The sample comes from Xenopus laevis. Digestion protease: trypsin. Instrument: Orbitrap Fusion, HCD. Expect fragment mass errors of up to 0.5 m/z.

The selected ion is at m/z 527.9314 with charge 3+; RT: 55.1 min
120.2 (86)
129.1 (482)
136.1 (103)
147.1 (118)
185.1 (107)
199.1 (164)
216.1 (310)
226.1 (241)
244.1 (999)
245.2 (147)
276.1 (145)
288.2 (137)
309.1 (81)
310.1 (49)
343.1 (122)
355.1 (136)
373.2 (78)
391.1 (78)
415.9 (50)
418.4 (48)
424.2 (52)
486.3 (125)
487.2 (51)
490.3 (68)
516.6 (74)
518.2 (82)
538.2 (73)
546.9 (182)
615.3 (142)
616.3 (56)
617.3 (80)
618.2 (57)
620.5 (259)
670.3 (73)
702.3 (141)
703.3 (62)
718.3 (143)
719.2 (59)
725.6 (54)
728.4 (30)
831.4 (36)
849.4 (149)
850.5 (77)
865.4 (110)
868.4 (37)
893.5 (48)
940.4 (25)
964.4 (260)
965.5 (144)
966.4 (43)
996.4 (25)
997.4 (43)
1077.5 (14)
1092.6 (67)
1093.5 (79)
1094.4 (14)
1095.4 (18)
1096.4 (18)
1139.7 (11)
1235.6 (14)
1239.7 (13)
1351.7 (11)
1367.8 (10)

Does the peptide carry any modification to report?
Modifications to report: none.

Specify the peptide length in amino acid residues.
Its length is 13 residues.

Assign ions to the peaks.
120.2 (imm(F)), 129.1 (y1-H2O), 147.1 (y1), 216.1 (a2), 226.1 (y2-H2O or b2-H2O), 244.1 (y2), 343.1 (b3), 355.1 (y3-H2O), 373.2 (y3), 486.3 (y4), 487.2 (y4 M+1), 546.9 (y9^2), 615.3 (y5), 616.3 (y5 M+1), 620.5 (y10^2), 702.3 (y6), 703.3 (y6 M+1), 718.3 (b12^2), 831.4 (y7-H2O), 849.4 (y7), 850.5 (y7 M+1), 964.4 (y8), 965.5 (y8 M+1), 1092.6 (y9), 1096.4 (b9), 1239.7 (y10)

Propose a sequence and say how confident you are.
NEVFKDFSELEPK 99%

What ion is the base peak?
Assignment for m/z 244.1: y2, i.e. the last 2 residues (PK), charge 1+.

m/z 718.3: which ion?
Ion b12^2 is the peak at m/z 718.3: the first 12 residues (NEVFKDFSELEP), charge 2+.

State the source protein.
Alpha-1,4 glucan phosphorylase (pygl.S, Q63ZG6), residues 466 to 478; it is shared, with other genes numbering 1.